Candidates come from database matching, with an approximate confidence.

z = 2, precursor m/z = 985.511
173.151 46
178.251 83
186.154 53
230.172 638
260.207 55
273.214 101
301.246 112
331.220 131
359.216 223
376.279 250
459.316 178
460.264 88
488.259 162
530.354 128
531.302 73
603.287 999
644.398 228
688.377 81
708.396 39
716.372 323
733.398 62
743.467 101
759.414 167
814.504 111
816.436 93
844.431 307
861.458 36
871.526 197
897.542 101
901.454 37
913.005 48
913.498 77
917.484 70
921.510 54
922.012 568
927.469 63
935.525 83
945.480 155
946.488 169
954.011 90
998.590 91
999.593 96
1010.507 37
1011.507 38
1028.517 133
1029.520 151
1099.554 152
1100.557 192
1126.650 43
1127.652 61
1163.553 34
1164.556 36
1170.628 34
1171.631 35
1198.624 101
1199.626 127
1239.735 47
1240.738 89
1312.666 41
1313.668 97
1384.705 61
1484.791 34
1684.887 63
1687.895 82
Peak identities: 230.172: cleaved tag, 331.220: a1, 359.216: b1, 376.279: y1, 459.316: y2-CH4SO, 460.264: a2, 488.259: b2, 530.354: y3-CH4SO, 603.287: b3, 644.398: y4-CH4SO, 688.377: a4, 708.396: y4, 716.372: b4, 743.467: y5-CH4SO, 814.504: y6-CH4SO, 816.436: a5, 844.431: b5, 917.484: a6, 927.469: b6-H2O, 945.480: b6, 946.488: b6 iso1, 1028.517: b7-CH4SO, 1029.520: b7-CH4SO iso1, 1099.554: b8-CH4SO, 1100.557: b8-CH4SO iso1, 1163.553: b8, 1164.556: b8 iso1, 1198.624: b9-CH4SO, 1199.626: b9-CH4SO iso1, 1312.666: b10-CH4SO
Sequences that fit: {"(tmt)-EEDLQTM(ox)AVNAM(ox)K(tmt)": "firm, 99%"}
Modifications: a TMT 6/10/11-plex tag on the N-terminus, oxidation on M7, oxidation on M12 and a TMT 6/10/11-plex tag on K13; Formula: C76[13C]8H142N18[15N]2O29S2; Monoisotopic mass: 1968.9902 Da; Share of listed intensity explained: 65%

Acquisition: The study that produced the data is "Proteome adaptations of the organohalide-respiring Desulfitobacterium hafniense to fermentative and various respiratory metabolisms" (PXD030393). The sample was obtained from Desulfitobacterium hafniense DCB-2. Proteolysis was carried out with trypsin. Mass spectrometer: Orbitrap Fusion Lumos. Fragmentation method: HCD.